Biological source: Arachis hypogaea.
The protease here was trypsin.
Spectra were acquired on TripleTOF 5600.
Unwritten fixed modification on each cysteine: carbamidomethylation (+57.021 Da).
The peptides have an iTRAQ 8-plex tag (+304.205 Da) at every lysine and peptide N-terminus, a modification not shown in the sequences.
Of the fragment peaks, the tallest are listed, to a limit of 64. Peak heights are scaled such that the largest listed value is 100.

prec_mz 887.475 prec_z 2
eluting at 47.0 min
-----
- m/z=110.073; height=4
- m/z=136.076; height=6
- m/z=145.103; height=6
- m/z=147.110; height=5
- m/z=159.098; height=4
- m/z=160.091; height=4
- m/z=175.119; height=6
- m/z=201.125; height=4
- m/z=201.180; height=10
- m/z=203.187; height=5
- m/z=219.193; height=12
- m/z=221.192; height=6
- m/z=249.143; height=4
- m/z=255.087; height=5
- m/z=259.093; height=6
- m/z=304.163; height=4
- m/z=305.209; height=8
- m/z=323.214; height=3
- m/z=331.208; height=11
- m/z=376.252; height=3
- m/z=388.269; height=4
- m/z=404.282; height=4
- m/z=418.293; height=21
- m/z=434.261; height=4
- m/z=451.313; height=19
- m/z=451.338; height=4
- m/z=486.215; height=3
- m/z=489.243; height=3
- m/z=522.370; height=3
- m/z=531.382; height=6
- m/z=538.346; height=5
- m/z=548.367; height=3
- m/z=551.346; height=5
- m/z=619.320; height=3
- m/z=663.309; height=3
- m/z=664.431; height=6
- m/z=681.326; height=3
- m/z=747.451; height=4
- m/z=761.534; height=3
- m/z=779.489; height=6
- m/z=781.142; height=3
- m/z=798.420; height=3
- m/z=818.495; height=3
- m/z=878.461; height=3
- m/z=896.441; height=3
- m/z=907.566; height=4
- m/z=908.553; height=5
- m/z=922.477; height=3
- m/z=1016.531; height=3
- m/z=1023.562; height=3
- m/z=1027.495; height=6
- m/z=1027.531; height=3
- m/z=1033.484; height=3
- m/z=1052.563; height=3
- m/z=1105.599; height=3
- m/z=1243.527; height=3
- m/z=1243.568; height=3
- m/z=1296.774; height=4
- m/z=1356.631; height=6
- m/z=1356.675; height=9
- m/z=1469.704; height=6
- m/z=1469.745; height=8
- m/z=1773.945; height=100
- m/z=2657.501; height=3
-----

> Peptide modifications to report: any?
None to report.

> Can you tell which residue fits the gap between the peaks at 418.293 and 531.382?
For a gap of 113.089, the match is leucine or isoleucine (L/I), with residue mass 113.084.

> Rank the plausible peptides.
{"ILTDMSSLYDVGR": "near certain"}

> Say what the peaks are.
175.119 y1, 331.208 y3, 896.441 y8, 1027.495 y9, 1243.568 y11, 1356.631 y12, 418.293 b1, 531.382 b2, 747.451 b4, 1052.563 b7, 878.461 prec-H2O++, 1773.945 prec, 136.076 imm(Y)

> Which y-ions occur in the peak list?
y1, y3, y8, y9, y11 and y12.